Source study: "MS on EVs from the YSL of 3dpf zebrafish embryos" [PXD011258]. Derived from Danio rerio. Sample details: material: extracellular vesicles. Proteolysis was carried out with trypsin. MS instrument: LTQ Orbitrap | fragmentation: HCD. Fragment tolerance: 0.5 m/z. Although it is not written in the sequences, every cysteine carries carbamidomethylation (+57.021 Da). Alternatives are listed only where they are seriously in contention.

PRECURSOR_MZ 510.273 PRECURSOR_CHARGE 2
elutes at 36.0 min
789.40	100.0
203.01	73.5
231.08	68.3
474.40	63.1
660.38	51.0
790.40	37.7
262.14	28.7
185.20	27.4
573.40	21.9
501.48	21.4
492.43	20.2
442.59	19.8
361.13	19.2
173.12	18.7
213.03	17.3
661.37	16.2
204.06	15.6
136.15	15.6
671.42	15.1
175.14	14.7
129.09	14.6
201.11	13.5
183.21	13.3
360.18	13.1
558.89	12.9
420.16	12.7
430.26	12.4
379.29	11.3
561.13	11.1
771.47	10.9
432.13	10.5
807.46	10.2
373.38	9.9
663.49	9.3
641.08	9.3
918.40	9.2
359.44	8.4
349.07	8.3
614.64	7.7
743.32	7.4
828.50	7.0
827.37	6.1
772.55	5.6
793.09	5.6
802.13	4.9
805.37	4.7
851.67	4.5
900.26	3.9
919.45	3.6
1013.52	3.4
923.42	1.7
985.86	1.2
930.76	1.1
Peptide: TEESVLVSR (confident, 99%)
Modified residues: none | Calculated monoisotopic mass: 1018.5295 Da | Share of listed intensity explained: 62% | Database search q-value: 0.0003 | From protein: Voltage-dependent calcium channel subunit alpha-2/delta-1a isoform X1 (cacna2d1a, A0A8M3ARM5) | Position in protein: 775-783 | Protein's organism: Danio rerio | Observed mass: 1018.531 Da | Order not shown by the fragments: none
Identified fragments: y7 789.40, a2 203.01, b2 231.08, y4 474.40, y6 660.38, y7 isotope 790.40, y2 262.14, y5 573.40, p-H2O 2+ 501.48, y3 361.13, b2-H2O 213.03, y6 isotope 661.37, y1 175.14, b3 360.18, y7-H2O 771.47, y8 918.40, b8-H2O 827.37, y7-H2O isotope 772.55, y8 isotope 919.45